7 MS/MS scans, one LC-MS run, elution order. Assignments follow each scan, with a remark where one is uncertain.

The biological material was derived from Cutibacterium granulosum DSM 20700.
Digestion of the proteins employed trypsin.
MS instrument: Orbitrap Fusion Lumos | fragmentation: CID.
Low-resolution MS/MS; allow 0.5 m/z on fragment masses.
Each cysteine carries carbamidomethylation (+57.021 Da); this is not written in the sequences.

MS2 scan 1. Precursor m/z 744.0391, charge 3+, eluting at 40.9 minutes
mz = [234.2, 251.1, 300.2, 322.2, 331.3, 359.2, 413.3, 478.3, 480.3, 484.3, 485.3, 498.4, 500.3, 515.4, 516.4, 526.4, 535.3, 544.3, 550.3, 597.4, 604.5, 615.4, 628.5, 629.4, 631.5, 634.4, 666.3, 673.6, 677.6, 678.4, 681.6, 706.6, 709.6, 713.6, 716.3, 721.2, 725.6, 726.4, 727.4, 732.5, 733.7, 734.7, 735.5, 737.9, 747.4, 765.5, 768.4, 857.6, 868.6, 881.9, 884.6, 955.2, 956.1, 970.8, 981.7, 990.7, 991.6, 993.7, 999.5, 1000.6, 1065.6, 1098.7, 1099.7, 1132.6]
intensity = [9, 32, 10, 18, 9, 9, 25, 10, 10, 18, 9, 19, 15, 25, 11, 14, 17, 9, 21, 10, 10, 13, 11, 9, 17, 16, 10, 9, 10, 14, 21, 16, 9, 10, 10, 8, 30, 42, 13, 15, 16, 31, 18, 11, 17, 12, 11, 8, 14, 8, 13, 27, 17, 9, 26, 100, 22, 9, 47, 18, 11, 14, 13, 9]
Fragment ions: y4 = 535.3 | y5 +V = 634.4 | y6 +L = 747.4 | y7 +H = 884.6 | y8 +N[+0.9840] = 999.5 | y8++ = 500.3 | y9 +V = 1098.7 | y10++ +Y = 631.5 | y17++ = 955.2 | y18++ +A = 990.7 | b2 +IH = 251.1 | b3 +A = 322.2 | b11 = 1132.6 | b5-H2O = 478.3 | y8 M+1 = 1000.6
Hits:
- IHASSSAVDTYVN[+0.9840]HLVCSLR - confident

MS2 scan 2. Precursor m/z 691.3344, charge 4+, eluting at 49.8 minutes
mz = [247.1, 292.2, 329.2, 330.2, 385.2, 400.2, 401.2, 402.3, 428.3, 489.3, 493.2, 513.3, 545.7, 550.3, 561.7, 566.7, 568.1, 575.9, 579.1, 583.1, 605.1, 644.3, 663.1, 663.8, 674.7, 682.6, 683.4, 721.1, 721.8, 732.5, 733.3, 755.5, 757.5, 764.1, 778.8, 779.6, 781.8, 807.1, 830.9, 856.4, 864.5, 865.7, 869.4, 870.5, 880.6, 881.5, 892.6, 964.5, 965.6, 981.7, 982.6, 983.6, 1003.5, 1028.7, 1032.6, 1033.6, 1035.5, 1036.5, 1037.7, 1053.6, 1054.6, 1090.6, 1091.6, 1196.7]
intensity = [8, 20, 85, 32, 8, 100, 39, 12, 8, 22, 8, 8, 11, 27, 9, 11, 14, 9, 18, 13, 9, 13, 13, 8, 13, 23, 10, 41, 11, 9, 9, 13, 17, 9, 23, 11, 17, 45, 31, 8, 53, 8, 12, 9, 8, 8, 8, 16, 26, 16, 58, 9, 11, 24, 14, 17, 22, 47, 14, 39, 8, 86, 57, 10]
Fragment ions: y6 = 757.5 | y7 +V = 856.4 | y13++ = 721.1 | y14++ +D = 778.8 | y15++ +G = 807.1 | y16++ +F = 880.6 | y20+++ = 732.5 | y23+++ +TFM[+15.9949] = 864.5 | b5 = 568.1 | b10++ = 575.9 | y3-H2O = 428.3 | b5-H2O = 550.3 | b9 or b19++ = 1003.5
Hits:
- TATFM[+15.9949]PKPIFGDN[+0.9840]GSGMHVHSSLWK - likely

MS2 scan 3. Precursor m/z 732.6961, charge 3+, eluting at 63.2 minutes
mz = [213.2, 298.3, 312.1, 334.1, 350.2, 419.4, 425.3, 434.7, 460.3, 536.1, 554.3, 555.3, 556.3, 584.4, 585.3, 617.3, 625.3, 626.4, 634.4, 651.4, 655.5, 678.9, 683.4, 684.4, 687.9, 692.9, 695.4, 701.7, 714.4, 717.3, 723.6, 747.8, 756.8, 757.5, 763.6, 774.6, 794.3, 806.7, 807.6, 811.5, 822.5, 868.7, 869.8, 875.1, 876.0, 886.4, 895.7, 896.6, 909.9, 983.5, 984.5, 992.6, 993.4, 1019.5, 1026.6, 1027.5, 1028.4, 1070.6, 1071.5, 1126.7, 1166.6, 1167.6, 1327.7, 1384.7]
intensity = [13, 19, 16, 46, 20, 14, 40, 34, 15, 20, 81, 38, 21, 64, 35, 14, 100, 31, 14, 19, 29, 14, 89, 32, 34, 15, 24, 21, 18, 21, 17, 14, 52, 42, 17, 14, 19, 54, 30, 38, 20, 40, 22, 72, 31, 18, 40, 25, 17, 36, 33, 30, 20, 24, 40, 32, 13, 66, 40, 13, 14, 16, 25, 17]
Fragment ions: y2 +HR = 312.1 | y3 +L = 425.3 | y3++ = 213.2 | y4 +E = 554.3 | y5 +A = 625.3 | y6 +W = 811.5 | y8 +N[+0.9840]G = 983.5 | y9 +S = 1070.6 | y9++ = 536.1 | y13++ = 756.8 | y14++ +V = 806.7 | y15++ +H = 875.1 | b3 +LGY = 334.1 | b5 +LH = 584.4 | b6 +V = 683.4 | b9 +PDM = 1026.6 | b12 +VSN[+0.9840] = 1327.7 | b13 +G = 1384.7 | b13++ = 692.9 | b16++ +WAE = 886.4 | b12-H2O++ = 655.5 | y7++ or y11+++ = 434.7 | y4 M+1 = 555.3 | y5 M+1 = 626.4 | b6 M+1 = 684.4 | b9 M+1 = 1027.5 | y9 M+1 = 1071.5
Hits:
- LGYLHVPDMVSN[+0.9840]GWAELHR selected as M+1 - probable

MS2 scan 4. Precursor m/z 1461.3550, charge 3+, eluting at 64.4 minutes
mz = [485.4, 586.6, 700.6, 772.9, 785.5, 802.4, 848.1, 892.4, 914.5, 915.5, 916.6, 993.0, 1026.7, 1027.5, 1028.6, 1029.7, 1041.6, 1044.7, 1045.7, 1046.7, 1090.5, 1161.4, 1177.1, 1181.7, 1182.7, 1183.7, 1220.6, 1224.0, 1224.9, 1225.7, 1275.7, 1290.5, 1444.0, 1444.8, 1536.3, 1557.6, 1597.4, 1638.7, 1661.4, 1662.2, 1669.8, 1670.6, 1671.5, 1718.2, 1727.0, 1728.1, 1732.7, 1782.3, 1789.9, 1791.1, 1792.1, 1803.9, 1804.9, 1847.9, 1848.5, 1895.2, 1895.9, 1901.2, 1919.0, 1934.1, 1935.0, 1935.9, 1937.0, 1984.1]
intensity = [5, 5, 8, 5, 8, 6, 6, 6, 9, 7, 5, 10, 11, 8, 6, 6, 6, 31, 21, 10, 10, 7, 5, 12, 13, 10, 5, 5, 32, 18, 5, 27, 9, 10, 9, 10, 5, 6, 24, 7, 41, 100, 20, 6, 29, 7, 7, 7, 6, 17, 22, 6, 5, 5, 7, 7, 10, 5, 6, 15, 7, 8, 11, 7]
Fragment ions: y10 = 1182.7 | y19++ = 1090.5 | y22++ +PGD = 1224.9 | y23++ +M = 1290.5 | y32++ = 1791.1 | b8 = 802.4 | b10 +EL = 1044.7 | b17 = 1803.9 | b8-NH3 = 785.5 | b9-NH3 = 914.5 | b10-H2O = 1026.7 | y34-H2O++ or y34-NH3++ = 1895.9 | b10-H2O M+1 = 1027.5 | y10 M+1 = 1183.7 | b17 M+1 = 1804.9
Hits:
- TTDVTGNIELPEGTEM[+15.9949]VMPGDNTTMSVHLIHPVAMEEQ[+0.9840]LK - possible
- TTDVTGNIELPEGTEM[+15.9949]VMPGDN[+0.9840]TTMSVHLIHPVAMEEQLK - unlikely
Positional isomers that this scan does not fully resolve.

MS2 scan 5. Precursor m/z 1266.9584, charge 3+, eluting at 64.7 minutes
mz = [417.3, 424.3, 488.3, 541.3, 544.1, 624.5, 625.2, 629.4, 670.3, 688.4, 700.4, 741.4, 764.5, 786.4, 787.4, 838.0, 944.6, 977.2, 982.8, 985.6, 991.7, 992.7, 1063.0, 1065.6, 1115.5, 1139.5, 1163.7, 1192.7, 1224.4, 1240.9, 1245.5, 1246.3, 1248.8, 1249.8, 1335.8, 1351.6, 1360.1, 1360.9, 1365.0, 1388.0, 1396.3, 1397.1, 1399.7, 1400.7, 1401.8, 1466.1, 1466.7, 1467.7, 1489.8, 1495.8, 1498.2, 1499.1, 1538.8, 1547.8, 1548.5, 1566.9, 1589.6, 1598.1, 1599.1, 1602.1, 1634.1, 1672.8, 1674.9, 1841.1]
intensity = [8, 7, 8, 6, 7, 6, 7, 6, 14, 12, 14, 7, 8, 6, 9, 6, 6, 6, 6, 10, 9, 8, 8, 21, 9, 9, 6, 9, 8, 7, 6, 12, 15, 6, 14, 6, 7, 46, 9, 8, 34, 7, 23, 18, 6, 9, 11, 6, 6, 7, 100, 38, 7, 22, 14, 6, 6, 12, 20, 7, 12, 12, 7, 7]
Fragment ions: y8 = 985.6 | y12 = 1399.7 | y12++ = 700.4 | y13++ +K = 764.5 | y14 +F = 1674.9 | y14++ = 838.0 | y16++ +NV = 944.6 | y18++ +Q[+0.9840]L = 1065.6 | y19++ +F = 1139.5 | y24++ = 1360.9 | y25++ +A = 1396.3 | y27++ +GF = 1498.2 | y28++ +V = 1547.8 | y29++ +T = 1598.1 | y30++ +A = 1634.1 | b14 = 1351.6 | b21++ = 1063.0 | y28-H2O++ = 1538.8 | b7-NH3 = 688.4 | b8-H2O = 786.4 | b8-NH3 = 787.4 | y12 M+1 = 1400.7
Hits:
- VFGNDATVGFAGSQGNFQ[+0.9840]LNVFKPVM[+15.9949]AHACLESIR - possible
- VFGNDATVGFAGSQGNFQLN[+0.9840]VFKPVM[+15.9949]AHACLESIR - unlikely
- VFGNDATVGFAGSQGN[+0.9840]FQLNVFKPVM[+15.9949]AHACLESIR - unlikely
Positional isomers that this scan does not fully resolve.

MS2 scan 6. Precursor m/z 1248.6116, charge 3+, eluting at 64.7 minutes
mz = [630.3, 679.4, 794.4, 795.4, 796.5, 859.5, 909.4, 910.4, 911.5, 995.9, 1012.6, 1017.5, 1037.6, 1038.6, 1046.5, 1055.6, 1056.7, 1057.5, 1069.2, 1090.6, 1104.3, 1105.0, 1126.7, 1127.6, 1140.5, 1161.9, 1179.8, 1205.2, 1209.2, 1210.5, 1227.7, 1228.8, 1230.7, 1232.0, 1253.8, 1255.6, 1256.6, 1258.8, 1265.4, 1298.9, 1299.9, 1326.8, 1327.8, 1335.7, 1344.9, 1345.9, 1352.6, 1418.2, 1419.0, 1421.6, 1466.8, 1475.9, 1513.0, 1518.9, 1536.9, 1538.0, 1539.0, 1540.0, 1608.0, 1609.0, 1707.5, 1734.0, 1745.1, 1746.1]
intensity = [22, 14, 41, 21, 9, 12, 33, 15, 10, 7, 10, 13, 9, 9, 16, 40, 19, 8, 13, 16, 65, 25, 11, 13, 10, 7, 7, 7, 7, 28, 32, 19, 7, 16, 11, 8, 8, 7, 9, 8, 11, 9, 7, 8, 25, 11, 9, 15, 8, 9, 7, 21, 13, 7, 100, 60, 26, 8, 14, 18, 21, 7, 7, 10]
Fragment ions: y6 = 630.3 | y9 +GTA = 859.5 | y11 +PV = 1055.6 | y12 +A = 1126.7 | y13 +T = 1227.7 | y14 +V = 1326.8 | y16 +PL = 1536.9 | y17 +A = 1608.0 | y18 +H = 1745.1 | y28++ = 1418.2 | b5 = 679.4 | b6 +D = 794.4 | b7 +D = 909.4 | b10 +MSK = 1255.6 | b11 +P = 1352.6 | b19++ = 1104.3 | b21++ +PL = 1209.2 | b22++ +V = 1258.8 | b24++ +TA = 1344.9 | b33+++ = 1161.9 | y11-H2O = 1037.6 | y16-H2O = 1518.9 | b24-H2O++ = 1335.7 | b28-H2O++ = 1513.0 | b6 M+1 = 795.4 | b7 M+1 = 910.4 | y11 M+1 = 1056.7 | y13 M+1 = 1228.8 | b10 M+1 = 1256.6 | y14 M+1 = 1327.8 | y16 M+1 = 1538.0
Hits:
- DMRFEDDMSKPVSEVMTHAPLVTAPVGTAPSDALK selected as M+1 - confident

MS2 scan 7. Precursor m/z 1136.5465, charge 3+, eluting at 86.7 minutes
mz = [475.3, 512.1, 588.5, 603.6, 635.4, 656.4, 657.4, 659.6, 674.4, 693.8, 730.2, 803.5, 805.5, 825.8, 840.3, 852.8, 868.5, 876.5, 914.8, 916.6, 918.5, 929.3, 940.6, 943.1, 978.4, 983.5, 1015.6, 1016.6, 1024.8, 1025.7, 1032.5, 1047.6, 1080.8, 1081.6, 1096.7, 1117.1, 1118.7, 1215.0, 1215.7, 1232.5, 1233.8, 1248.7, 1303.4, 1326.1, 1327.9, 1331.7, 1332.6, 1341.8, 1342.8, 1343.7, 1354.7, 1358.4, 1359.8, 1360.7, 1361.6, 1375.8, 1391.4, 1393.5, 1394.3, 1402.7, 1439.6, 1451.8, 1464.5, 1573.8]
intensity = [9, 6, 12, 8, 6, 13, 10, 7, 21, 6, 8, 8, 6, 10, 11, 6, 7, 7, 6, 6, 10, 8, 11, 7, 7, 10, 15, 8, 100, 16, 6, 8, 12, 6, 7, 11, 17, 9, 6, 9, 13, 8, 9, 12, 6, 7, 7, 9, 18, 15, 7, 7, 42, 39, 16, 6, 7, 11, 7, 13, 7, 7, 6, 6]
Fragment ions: y5 = 475.3 | y7 +AQ = 674.4 | y8 +E = 803.5 | y9 +L = 916.6 | y13 = 1391.4 | y20++ = 1024.8 | y25++ = 1326.1 | b9 = 1032.5 | b24++ = 1303.4 | y7-H2O = 656.4 | b12-H2O = 1342.8 | b18-H2O++ = 943.1 | b26-H2O++ = 1394.3 | a8 = 876.5 | b9-NH3 or y20-H2O++ = 1015.6
Hits:
- TLVN[+0.9840]TNIFQSQIPGGMLSNMESQLEAQGAGDR - possible
- TLVNTN[+0.9840]IFQSQIPGGMLSNMESQLEAQGAGDR - unlikely
Positional isomers that this scan does not fully resolve.